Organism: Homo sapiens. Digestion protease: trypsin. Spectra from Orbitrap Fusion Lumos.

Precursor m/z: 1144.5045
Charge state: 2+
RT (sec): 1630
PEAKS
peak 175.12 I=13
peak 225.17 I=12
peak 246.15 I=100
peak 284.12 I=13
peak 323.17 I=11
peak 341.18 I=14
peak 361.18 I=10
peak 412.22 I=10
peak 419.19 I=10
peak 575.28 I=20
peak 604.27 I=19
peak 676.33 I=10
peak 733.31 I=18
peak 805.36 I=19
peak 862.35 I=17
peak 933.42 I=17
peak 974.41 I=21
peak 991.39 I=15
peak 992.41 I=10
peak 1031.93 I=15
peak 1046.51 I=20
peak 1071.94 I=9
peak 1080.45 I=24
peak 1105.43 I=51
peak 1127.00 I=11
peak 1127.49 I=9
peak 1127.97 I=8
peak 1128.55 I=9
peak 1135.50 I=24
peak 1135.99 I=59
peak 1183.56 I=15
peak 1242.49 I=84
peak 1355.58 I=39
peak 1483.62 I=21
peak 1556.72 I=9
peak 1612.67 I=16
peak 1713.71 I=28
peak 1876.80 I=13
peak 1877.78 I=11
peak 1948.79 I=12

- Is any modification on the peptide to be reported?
  No reportable modification.

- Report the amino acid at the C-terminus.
  It is arginine (R).

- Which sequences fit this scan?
  KPDAYTEQLHNEEENEDAR [0.99]

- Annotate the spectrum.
  175.12: y1; 246.15: y2; 284.12: int(PDA); 323.17: b3-H2O; 341.18: b3; 361.18: y3; 412.22: b4; 575.28: b5; 604.27: y5; 676.33: b6; 733.31: y6; 805.36: b7; 862.35: y7; 933.42: b8; 974.41: y16++; 991.39: y8; 1031.93: y17++; 1046.51: b9; 1071.94: y18-NH3++; 1080.45: y18++; 1105.43: y9; 1135.50: precursor-H2O++; 1135.99: precursor-NH3++; 1183.56: b10; 1242.49: y10; 1355.58: y11; 1483.62: y12; 1612.67: y13; 1713.71: y14; 1876.80: y15

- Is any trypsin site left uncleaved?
  There are none.

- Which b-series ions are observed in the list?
  b3, b4, b5, b6, b7, b8, b9 and b10.